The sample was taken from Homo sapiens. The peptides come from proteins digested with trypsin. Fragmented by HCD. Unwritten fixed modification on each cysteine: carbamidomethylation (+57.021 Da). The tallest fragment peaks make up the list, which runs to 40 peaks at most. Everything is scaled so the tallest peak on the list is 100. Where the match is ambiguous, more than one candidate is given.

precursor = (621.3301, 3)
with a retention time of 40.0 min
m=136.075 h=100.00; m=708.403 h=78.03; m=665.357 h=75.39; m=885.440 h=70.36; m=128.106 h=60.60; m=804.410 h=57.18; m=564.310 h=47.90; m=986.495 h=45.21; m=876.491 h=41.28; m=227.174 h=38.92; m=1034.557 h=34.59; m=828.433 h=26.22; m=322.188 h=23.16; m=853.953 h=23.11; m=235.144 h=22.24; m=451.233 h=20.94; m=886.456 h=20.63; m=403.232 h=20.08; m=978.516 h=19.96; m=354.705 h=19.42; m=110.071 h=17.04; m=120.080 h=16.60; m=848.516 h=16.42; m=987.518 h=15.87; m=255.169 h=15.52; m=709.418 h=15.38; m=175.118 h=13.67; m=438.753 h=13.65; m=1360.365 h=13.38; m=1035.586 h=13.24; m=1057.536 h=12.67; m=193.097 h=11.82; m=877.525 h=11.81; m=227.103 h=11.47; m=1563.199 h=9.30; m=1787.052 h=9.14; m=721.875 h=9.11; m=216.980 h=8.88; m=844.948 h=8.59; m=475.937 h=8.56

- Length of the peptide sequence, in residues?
  It contains 16 residues.

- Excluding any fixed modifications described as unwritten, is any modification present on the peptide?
  Yes (acetylation on the N-terminus).

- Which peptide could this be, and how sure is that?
  [Acetyl]-LVARPEPATGYTLEFR
Confidence: 99%
Close rivals: none close

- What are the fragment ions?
  175.118 y1 | 322.188 y2 | 451.233 y3 | 564.310 y4 | 665.357 y5 | 828.433 y6 | 885.440 y7 | 986.495 y8 | 1057.536 y9 | 804.410 y14^2 | 853.953 y15^2 | 255.169 b2 | 708.403 b6 | 354.705 b6^2 | 403.232 b7^2 | 876.491 b8 | 438.753 b8^2 | 1034.557 b10 | 844.948 y15-H2O^2 | 128.106 a1 | 227.174 a2 | 227.103 int PE | 120.080 F immonium | 136.075 Y immonium

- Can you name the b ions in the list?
  b2, b6, b7, b8 and b10.

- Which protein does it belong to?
  Fascin (FSCN1, Q16658), residues 202 to 217.

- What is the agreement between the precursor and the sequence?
  Error -2.6 ppm vs. calculated m/z 621.3317.

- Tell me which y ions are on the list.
  y1, y2, y3, y4, y5, y6, y7, y8, y9, y14 and y15.